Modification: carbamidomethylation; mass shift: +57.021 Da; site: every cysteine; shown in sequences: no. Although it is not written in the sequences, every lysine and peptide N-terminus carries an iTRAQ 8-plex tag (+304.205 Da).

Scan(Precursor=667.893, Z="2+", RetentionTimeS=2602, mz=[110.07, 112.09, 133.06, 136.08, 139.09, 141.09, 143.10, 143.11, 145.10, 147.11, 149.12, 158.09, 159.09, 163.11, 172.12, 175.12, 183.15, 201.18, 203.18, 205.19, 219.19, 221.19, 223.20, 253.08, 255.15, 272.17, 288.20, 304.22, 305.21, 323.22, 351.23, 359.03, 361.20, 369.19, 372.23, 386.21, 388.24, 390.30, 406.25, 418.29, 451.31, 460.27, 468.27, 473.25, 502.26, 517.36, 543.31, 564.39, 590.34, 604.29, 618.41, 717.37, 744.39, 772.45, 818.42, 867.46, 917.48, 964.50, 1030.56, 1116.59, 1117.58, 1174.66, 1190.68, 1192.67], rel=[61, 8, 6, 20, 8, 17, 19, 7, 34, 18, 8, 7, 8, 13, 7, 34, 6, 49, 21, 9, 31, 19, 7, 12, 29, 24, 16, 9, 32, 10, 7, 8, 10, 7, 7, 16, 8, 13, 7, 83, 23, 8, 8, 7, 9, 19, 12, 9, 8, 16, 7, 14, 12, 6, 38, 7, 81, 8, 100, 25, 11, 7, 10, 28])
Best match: IVTIMSNPR, 0.99
PTMs: only the fixed ones
Formula: C51[13C]7H103N16[15N]O16S
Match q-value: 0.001
Protein match: Small ribosomal subunit protein uS13 (C7M84_020559, A0A3R7SHM1)
Residues: 67-75
Protein's organism: Penaeus vannamei
Ion assignments:
* 112.09 = imm. R-NH3
* 158.09 = y1-NH3
* 175.12 = y1
* 255.15 = y2-NH3
* 369.19 = y3-NH3
* 386.21 = y3
* 390.30 = a1
* 418.29 = b1
* 473.25 = y4
* 517.36 = b2
* 604.29 = y5
* 717.37 = y6
* 818.42 = y7
* 917.48 = y8

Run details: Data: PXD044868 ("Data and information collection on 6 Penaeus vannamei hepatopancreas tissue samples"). The sample was taken from Penaeus vannamei. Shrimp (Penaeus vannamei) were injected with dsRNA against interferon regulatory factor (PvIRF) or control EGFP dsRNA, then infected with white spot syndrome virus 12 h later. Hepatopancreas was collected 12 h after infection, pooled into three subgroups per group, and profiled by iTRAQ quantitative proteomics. The sample: material: hepatopancreas; treatment: white spot syndrome virus infection; time: 12 h post infection. Enzymatic digestion was performed using trypsin. Spectrometer: Q Exactive HF.